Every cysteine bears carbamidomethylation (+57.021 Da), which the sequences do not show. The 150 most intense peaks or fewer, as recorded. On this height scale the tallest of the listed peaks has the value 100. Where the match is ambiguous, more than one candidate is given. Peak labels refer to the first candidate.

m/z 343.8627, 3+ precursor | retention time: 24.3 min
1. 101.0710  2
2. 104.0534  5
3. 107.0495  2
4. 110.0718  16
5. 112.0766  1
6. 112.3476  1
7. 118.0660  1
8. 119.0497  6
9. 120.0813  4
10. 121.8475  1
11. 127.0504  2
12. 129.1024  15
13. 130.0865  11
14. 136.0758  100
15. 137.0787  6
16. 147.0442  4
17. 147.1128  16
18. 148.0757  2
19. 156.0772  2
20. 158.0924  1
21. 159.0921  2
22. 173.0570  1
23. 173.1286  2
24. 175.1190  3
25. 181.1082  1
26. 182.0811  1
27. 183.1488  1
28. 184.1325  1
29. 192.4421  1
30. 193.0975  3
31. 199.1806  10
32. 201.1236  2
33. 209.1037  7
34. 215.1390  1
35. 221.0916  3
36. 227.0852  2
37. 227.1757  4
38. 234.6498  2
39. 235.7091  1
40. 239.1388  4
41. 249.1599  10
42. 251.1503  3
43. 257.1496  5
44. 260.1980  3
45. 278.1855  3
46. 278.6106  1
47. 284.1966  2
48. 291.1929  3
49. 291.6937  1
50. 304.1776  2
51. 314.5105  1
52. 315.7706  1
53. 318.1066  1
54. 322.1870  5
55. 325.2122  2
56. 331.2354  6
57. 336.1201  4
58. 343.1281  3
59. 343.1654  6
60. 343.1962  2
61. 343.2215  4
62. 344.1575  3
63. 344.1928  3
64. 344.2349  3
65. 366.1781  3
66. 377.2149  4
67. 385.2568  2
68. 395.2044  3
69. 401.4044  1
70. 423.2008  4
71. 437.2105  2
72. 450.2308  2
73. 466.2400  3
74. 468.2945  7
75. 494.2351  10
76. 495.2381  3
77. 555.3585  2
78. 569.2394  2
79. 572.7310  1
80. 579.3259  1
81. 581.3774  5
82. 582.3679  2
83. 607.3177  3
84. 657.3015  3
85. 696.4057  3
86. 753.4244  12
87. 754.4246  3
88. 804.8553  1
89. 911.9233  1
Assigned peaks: 147.1128 y(1)+ +K; 260.1980 y(2)+ +L; 331.2354 y(3)+ +A; 468.2945 y(4)+ +H; 234.6498 y(4)++; 581.3774 y(5)+ +L; 291.1929 y(5)++; 696.4057 y(6)+ +D; 753.4244 y(7)+ +G; 377.2149 y(7)++; 129.1024 y(1)-H2O+; 130.0865 y(1)-NH3+; 450.2308 y(8)-NH3++; 249.1599 a(2)+; 173.0570 GD internal; 181.1082 HA-CO internal; 193.0975 YG-CO internal; 209.1037 HA internal; 221.0916 YG internal; 251.1503 LH internal; 322.1870 LHA internal; 336.1201 YGD internal; 366.1781 DLH internal; 423.2008 GDLH internal; 110.0718 imm H; 136.0758 imm Y; 137.0787 imm Y isotope; 291.6937 y(5)++ isotope; 754.4246 y(7)+ isotope
Ranking: {"IYGDLHALK": "very high"}
Mods: none; Molecular formula: C48H76N12O13; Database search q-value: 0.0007; Stretches of unproven order: I1-Y2

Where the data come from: Protease: trypsin. Fragment spectra were generated by HCD and measured on Q Exactive HF.